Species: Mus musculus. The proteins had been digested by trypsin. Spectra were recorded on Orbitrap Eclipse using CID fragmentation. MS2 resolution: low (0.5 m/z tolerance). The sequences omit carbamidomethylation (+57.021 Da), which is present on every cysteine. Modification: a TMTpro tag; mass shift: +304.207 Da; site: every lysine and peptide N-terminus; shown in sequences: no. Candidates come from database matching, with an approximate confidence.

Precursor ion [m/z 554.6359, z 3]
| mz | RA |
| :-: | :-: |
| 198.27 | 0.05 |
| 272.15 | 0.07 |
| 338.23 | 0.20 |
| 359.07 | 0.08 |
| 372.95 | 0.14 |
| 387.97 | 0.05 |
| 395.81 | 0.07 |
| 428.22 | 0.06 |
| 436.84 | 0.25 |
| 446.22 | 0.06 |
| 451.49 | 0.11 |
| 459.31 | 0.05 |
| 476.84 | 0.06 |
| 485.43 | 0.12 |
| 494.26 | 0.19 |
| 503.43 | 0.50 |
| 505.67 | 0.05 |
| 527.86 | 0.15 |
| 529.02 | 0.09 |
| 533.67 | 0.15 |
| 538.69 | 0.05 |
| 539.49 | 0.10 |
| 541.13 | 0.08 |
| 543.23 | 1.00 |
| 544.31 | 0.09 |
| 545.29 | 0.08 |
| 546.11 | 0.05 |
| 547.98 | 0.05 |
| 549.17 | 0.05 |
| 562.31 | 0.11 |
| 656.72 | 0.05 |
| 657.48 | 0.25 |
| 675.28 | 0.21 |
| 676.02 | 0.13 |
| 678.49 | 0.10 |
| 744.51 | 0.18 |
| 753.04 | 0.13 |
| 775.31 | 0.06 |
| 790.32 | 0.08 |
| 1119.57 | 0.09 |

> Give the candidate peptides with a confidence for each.
WALS(+27.99)QSNPSALR - 0.90

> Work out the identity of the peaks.
543.23 y5 | 503.43 b6^2 | 436.84 y8^2 | 657.48 y6 or b3-18 | 675.28 b3 | 338.23 b3^2 | 494.26 y9^2 or b6-18^2 | 744.51 b11^2 or y7 | 372.95 y7^2 | 485.43 y9-18^2 | 562.31 b2 | 1119.57 b7 | 790.32 b4 | 359.07 y3 | 272.15 y5^2 | 446.22 y4

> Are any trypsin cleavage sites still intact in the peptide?
The peptide contains none.

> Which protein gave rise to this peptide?
Transitional endoplasmic reticulum ATPase (Vcp, Q01853), residues 454 to 465.

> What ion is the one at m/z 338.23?
What appears at m/z 338.23 is b3^2, namely the first 3 residues (WAL), charge 2+.

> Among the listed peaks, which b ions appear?
b2, b3, b4, b6 and b7.